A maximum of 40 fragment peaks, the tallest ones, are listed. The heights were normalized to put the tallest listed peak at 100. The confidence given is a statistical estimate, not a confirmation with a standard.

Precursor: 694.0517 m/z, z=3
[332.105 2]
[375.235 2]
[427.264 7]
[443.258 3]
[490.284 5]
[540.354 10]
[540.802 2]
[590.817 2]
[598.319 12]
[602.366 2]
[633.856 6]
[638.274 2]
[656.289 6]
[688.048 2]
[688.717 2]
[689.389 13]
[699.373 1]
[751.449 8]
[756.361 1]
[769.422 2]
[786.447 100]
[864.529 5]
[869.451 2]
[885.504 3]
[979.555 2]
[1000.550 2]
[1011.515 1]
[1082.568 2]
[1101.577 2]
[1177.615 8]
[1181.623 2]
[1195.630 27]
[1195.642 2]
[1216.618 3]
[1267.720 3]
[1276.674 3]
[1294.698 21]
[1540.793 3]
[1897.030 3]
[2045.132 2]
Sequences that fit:
  LANKLPNIDTDVPSNLSIR	99%
Mods: none | Molecular formula: C90H154N26O30 | Theoretical neutral mass: 2079.1324 Da | Mass error: +0.4 ppm | Matched intensity: 88% | Precursor neutral mass: 2079.133 Da | Stretches of unproven order: L1-K4, P6-N7, N15-L16, S17-R19
Annotated peaks:
[332.105 2] none
[375.235 2] y3
[427.264 7] b4
[443.258 3] y8++
[490.284 5] b9++
[540.354 10] b5
[540.802 2] b10++
[590.817 2] none
[598.319 12] b11++
[602.366 2] y5
[633.856 6] none
[638.274 2] none
[656.289 6] PNIDTD internal
[688.048 2] precursor-H2O+++
[688.717 2] none
[689.389 13] y6
[699.373 1] none
[751.449 8] b7
[756.361 1] none
[769.422 2] y7-NH3
[786.447 100] y7
[864.529 5] b8
[869.451 2] none
[885.504 3] y8
[979.555 2] b9
[1000.550 2] y9
[1011.515 1] none
[1082.568 2] none
[1101.577 2] y10
[1177.615 8] b11-H2O
[1181.623 2] none
[1195.630 27] b11
[1195.642 2] none
[1216.618 3] y11
[1267.720 3] none
[1276.674 3] b12-H2O
[1294.698 21] b12
[1540.793 3] y14
[1897.030 3] none
[2045.132 2] none

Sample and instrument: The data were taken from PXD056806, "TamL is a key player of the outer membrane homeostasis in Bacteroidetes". Species: Flavobacterium johnsoniae. Sample conditions: medium: CYE medium. Digestion of the proteins employed trypsin. Data were collected on timsTOF Pro.